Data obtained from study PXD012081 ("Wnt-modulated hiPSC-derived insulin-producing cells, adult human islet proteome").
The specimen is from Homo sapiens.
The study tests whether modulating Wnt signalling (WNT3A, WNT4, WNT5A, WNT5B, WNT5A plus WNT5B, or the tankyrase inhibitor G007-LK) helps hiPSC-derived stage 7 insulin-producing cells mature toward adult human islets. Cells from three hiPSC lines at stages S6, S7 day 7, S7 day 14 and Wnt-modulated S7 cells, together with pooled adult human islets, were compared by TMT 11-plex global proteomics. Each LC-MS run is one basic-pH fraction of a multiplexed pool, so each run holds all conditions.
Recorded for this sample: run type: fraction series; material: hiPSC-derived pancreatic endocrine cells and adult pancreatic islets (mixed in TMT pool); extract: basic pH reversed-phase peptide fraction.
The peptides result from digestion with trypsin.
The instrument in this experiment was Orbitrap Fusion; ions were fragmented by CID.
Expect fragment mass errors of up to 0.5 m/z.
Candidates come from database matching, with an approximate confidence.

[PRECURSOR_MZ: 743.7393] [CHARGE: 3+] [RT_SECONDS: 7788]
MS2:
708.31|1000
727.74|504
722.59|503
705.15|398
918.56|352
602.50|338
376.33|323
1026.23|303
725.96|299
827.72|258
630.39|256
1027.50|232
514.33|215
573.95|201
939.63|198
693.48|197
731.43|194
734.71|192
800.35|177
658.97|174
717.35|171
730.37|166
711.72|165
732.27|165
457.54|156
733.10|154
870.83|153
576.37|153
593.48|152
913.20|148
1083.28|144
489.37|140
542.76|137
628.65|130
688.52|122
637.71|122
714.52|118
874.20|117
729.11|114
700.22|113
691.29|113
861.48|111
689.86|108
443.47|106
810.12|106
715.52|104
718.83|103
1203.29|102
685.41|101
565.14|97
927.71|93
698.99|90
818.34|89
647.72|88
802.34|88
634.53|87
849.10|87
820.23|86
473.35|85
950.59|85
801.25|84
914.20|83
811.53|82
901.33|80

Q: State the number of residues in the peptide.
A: A total of 16 residues.

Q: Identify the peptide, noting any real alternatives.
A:
* [TMT6plex]-VGPM[Oxidation]PWLGPQTDESIK[TMT6plex] | almost certain, 99%

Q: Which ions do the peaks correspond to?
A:
376.33 → y1
489.37 → y2
573.95 → y8++
576.37 → y3
602.50 → y9++
630.39 → b4
658.97 → y10++
705.15 → b11++ or y4
827.72 → b13++
874.20 → y13++
918.56 → b15-H2O++
927.71 → b15++

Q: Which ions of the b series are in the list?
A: b4, b13 and b15.